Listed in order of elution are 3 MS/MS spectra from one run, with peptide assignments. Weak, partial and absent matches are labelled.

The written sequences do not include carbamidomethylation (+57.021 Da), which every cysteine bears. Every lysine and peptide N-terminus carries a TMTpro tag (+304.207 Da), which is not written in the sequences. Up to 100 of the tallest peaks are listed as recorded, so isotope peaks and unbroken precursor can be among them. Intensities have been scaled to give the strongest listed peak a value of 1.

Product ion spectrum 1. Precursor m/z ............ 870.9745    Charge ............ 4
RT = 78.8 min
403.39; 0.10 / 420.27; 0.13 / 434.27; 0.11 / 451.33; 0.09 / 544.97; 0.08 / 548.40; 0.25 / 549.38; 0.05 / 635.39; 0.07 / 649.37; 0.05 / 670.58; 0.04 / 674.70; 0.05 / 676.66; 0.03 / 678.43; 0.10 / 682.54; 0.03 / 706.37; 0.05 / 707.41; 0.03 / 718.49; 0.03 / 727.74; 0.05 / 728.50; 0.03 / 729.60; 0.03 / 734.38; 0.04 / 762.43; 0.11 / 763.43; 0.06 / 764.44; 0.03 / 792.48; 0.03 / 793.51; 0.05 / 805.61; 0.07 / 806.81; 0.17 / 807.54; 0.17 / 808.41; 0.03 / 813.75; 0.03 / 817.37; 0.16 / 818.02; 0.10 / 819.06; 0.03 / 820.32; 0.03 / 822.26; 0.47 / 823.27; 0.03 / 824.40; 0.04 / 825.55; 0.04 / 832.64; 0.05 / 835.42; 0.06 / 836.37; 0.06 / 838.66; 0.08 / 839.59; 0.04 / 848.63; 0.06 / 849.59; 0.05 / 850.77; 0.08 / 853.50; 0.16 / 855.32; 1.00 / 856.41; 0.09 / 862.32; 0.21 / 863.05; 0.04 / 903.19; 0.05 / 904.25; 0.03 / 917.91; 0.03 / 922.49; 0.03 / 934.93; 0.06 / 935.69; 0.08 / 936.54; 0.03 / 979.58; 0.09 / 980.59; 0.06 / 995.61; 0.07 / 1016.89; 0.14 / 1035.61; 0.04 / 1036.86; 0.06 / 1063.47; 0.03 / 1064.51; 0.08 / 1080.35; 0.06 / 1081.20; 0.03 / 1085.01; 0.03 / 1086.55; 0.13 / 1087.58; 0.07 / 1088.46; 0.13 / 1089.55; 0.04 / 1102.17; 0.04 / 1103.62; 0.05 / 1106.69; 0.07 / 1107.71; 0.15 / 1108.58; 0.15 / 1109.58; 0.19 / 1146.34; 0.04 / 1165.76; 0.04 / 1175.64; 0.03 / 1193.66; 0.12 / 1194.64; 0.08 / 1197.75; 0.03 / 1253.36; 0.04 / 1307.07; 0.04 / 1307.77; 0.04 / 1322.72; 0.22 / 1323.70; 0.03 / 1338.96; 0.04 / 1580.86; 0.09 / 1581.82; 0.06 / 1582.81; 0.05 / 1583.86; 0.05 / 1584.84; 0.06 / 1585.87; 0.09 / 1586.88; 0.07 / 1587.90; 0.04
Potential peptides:
- DTAGDASESALLKCIELSCGSVRK picked at isotope +1: very likely
Mods: only the fixed ones
Bond coverage: 8 of 23
Identified fragments:
420.27 → b1
434.27 → y1-NH3
451.33 → y1
649.37 → b4
706.37 → y3
793.51 → y4
817.37 → b6-H2O
835.42 → b6
850.77 → y5
853.50 → y17+++
922.49 → b7
1193.66 → y8-NH3
1194.64 → y8-NH3 M+1
1322.72 → b11 or y9-NH3

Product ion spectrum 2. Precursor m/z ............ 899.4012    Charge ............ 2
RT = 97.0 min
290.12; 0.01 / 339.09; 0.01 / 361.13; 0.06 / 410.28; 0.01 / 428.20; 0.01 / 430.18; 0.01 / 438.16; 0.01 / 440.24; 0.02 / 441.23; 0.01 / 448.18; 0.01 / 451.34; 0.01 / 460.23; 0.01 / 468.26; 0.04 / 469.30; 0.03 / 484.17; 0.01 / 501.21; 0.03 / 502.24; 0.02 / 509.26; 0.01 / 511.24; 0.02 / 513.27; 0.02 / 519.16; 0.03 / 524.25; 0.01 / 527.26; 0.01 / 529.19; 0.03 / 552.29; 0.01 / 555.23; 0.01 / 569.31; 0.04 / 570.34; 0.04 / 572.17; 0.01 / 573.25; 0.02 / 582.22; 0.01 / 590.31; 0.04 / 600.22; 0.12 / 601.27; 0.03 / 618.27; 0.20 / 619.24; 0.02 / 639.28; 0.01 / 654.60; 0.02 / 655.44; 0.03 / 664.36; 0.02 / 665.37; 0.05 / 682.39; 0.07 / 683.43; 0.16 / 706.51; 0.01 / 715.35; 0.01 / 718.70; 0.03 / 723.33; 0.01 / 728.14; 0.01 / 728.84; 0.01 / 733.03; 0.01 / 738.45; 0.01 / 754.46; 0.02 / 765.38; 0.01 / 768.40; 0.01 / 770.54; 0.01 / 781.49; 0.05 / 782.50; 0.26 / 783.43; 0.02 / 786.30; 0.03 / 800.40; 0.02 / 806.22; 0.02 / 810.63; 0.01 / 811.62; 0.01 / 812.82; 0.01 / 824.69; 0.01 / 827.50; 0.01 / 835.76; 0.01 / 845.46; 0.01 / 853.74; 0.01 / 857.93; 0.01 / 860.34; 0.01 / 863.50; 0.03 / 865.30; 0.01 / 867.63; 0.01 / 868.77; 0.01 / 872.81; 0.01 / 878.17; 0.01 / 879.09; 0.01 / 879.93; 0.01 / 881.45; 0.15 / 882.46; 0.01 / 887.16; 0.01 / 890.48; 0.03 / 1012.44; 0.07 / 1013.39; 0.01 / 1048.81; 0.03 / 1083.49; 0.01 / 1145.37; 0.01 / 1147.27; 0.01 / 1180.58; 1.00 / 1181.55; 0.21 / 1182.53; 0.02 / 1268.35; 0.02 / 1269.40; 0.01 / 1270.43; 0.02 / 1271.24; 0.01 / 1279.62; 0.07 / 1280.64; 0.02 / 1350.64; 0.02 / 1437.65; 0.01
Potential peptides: unknown

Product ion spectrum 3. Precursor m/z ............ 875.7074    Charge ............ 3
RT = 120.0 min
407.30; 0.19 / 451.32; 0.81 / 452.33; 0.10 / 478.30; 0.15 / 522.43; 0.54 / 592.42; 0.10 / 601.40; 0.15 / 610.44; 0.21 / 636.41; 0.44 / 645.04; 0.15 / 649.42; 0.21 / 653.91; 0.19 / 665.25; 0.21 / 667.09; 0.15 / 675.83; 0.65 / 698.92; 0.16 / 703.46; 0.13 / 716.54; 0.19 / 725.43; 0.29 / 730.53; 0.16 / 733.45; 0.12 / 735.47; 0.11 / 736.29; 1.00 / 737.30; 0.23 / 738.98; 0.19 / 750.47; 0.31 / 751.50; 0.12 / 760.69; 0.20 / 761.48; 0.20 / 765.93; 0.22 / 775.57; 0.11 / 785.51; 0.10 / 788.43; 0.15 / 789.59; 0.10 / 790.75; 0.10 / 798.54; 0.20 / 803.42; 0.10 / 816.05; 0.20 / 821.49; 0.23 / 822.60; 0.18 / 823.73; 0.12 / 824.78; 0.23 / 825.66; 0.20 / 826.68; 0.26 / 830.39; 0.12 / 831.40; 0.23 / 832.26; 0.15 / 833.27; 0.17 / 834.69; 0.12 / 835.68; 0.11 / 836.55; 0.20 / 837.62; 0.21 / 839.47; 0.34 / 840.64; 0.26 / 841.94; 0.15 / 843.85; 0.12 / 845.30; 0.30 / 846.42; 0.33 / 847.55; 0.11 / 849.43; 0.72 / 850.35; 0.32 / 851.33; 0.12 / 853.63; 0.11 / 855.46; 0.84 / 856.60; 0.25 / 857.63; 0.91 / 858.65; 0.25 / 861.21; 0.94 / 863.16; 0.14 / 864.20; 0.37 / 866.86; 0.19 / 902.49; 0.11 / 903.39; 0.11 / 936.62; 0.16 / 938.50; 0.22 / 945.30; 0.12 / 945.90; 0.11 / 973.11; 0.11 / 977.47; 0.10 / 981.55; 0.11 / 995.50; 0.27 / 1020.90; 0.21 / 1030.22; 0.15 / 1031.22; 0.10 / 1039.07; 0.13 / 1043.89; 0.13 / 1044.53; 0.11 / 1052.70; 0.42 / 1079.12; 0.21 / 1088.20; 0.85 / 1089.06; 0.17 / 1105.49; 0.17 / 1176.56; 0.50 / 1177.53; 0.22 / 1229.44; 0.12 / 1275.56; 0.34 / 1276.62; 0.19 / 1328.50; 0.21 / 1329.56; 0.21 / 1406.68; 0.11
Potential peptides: unknown

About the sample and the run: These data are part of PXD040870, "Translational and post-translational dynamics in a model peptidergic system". Material from Rattus norvegicus was analysed. Tissue lysed, trypsin digested, TMTpro 16-plex labelled and pooled; high pH reversed-phase fractionation (20 fractions) or TiO2/FeNTA phosphopeptide enrichment; nano-LC Orbitrap Fusion Lumos, SPS-MS3. Experimental condition: strain: Sprague Dawley; material: supraoptic nucleus (neuronal cell bodies); group: treatments mixed within TMT plex: control and 48 h water deprivation; fraction: 12. Protease used: trypsin. Instrument = Orbitrap Fusion Lumos; fragmentation = CID. The fragment scans are low resolution (about ±0.5 m/z).